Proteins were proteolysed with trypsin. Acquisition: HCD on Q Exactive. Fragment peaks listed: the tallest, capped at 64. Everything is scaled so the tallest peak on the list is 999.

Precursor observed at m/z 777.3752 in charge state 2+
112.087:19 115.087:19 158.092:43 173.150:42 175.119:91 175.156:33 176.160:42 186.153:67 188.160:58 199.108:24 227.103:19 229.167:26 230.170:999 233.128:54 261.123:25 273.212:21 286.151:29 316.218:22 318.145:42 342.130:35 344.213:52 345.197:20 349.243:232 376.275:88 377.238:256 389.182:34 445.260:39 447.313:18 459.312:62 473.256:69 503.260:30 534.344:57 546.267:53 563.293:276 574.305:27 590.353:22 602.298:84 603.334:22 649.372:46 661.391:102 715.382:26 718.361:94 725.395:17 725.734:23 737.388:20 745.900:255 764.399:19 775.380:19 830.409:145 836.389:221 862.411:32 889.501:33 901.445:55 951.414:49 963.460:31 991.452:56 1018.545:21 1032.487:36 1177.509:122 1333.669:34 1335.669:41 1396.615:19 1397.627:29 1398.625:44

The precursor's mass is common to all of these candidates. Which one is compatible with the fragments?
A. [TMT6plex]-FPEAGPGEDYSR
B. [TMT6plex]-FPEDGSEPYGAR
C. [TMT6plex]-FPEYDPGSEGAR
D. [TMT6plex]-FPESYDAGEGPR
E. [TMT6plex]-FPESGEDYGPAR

Answer: B
Count the b and y ions that match: 5 for A, 11 for B, 5 for C, 5 for D and 7 for E.

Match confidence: high, 99%
Peak identities: imm(R-NH3) (112.087) | y1-NH3 (158.092) | y1 (175.119) | tag ion (230.170) | y3-NH3 (286.151) | internal PYG (318.145) | internal PED (342.130) | a1 (349.243) | b1 (377.238) | internal PYGA (389.182) | y5-NH3 (546.267) | y5 (563.293) | b3 (603.334) | b4 (718.361) | b5 (775.380) | y8 (836.389) | b6 (862.411) | y9 (951.414) | a7 (963.460) | b7 (991.452) | y11 (1177.509)
Likely interfering peptide: [TMT6plex]-NEELDAMM[Oxidation]K[TMT6plex] [z=2] - y1 (376.275) | b2 (473.256) | b3 (602.298) | b4 (715.382) | b5 (830.409) | b6 (901.445) | b7 (1032.487)